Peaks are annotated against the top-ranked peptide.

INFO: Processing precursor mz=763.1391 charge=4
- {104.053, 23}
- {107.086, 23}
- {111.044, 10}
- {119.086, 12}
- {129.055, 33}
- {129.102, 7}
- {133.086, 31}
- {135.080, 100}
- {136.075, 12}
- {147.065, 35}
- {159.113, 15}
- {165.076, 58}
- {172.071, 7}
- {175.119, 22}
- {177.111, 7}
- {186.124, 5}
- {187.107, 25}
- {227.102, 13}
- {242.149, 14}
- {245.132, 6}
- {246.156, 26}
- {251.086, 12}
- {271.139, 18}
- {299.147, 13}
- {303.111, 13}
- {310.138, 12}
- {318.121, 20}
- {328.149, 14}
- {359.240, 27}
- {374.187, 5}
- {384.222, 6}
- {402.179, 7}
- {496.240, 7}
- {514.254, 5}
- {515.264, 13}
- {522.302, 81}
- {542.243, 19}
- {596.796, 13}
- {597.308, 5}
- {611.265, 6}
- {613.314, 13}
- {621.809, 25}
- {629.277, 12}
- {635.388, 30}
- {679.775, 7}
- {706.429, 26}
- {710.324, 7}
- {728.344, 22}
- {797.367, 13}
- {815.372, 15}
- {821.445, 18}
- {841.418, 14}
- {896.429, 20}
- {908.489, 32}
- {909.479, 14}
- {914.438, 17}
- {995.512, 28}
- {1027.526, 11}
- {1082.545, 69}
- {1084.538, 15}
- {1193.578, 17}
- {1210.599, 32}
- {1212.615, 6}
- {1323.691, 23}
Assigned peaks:
| m/z | ion |
|---|---|
| 175.119 | y1 |
| 246.156 | y2 |
| 359.240 | y3 |
| 522.302 | y4 |
| 635.388 | y5 |
| 706.429 | y6 |
| 821.445 | y7 |
| 908.489 | y8 |
| 995.512 | y9 |
| 1082.545 | y10 |
| 1210.599 | y11 |
| 1323.691 | y12 |
| 1212.615 | b12 |
| 1193.578 | y11-NH3 |
| 596.796 | y11-H2O^2 |
| 271.139 | int(GNV) |
| 303.111 | int(MGN) |
| 310.138 | int(PET-H2O) |
| 328.149 | int(PET) |
| 384.222 | int(GNVL) |
| 402.179 | int(MGNV) |
| 542.243 | int(PETVD) |
| 629.277 | int(PETVDS) |
| 104.053 | immonium M |
| 136.075 | immonium Y |
Likeliest peptide: [Acetyl]-AGKVSPETVDSVIMGNVLQSSSDAIYLAR
Probability correct: 90%
Lower-ranked matches: n/a
Modifications: acetylation on the N-terminus | Chemical formula: C131H217N35O46S | Precursor mass error: -5.4 ppm | Share of listed intensity explained: 46% | Cleavages seen: 13 of 28 | Protein match: 3-ketoacyl-CoA thiolase, mitochondrial (ACAA2, P42765) | Residues: 43-71 | Species: Homo sapiens | Measured neutral mass: 3048.527 Da | Residues the ladder does not order: A1-V12, I13-V17

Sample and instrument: Origin (species): Homo sapiens. The study asks how cell context and receptor type shape phosphorylation dynamics of the MEK/ERK module after hepatocyte growth factor or interleukin-6 stimulation. Primary hepatocytes are compared with the HaCaT cell line, combining quantitative mass spectrometry of ERK phospho-forms with dynamic modelling. The approach is also applied to human hepatocellular carcinoma samples. Fragmentation was done with HCD.